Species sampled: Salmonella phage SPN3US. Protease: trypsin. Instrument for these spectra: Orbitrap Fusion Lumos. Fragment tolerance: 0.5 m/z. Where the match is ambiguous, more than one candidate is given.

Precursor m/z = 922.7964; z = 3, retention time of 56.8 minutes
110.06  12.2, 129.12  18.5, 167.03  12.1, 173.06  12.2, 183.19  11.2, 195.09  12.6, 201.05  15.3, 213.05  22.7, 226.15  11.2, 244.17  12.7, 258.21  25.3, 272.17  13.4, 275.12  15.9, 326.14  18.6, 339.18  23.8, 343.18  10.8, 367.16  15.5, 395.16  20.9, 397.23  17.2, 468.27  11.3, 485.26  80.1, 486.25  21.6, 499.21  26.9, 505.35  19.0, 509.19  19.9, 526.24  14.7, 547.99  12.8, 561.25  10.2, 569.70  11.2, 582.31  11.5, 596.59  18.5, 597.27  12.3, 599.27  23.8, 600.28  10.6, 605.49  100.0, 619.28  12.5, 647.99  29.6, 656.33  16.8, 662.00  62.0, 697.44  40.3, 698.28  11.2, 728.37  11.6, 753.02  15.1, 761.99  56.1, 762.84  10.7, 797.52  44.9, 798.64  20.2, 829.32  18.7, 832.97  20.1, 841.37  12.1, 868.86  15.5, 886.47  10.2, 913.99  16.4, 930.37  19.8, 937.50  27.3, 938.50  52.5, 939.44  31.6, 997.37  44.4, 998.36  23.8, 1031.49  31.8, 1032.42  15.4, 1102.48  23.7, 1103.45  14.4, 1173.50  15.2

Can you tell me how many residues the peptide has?
It has 26 residues.

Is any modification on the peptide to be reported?
Yes. Modification(s): methylation on K7.

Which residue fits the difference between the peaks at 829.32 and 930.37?
Taking the difference yields 101.05, in agreement with threonine (T), residue mass 101.05.

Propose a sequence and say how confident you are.
  AEGHNFK[Methyl]AQPDLAEAAATTTENPLQK: highly likely

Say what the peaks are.
imm(H) at 110.06, a_2 at 173.06, b_2 at 201.05, y_2 at 275.12, a_4 at 367.16, b_4 at 395.16, y_4-NH3 at 468.27, y_4 at 485.26, y_4 isotope at 486.25, b_9^2 at 499.21, b_5 at 509.19, b_10^2 at 547.99, y_5-NH3 at 582.31, y_5 at 599.27, y_5 isotope at 600.28, b_11^2 at 605.49, b_6 at 656.33, b_12^2 at 662.00, b_13^2 at 697.44, y_6 at 728.37, b_14^2 at 761.99, b_15^2 at 797.52, y_7 at 829.32, b_16^2 at 832.97, a_8 at 841.37, b_17^2 at 868.86, y_8 at 930.37, b_9 at 997.37, b_9 isotope at 998.36, y_9 at 1031.49, y_9 isotope at 1032.42, y_10 at 1102.48, y_10 isotope at 1103.45, y_11 at 1173.50

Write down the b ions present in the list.
b2, b4, b5, b6, b9, b10, b11, b12, b13, b14, b15, b16 and b17.

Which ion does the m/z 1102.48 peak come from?
It is y_10 at m/z 1102.48: the last 10 residues (ATTTENPLQK), charge 1+.